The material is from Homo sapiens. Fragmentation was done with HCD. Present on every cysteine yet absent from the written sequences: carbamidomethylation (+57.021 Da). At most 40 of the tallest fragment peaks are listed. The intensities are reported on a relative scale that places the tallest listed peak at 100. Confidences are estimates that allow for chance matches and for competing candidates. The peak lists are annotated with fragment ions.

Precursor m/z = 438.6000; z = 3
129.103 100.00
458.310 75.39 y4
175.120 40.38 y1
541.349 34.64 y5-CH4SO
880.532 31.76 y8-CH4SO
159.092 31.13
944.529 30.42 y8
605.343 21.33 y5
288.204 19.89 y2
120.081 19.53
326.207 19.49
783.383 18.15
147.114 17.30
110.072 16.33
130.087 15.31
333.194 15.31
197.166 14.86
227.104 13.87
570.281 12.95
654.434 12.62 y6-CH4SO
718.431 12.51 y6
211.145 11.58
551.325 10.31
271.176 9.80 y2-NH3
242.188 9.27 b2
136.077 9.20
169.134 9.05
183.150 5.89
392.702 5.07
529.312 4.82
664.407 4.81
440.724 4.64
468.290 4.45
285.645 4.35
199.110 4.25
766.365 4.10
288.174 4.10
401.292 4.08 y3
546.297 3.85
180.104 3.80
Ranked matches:
#1 KLKPELM[+15.9949]GLIR 90%
Mods: oxidation on M7
Mass error: -9.0 ppm
Intensity explained: 44%
Precursor neutral mass: 1312.778 Da
Residues whose order the peaks leave open: K1-L2, P4-E5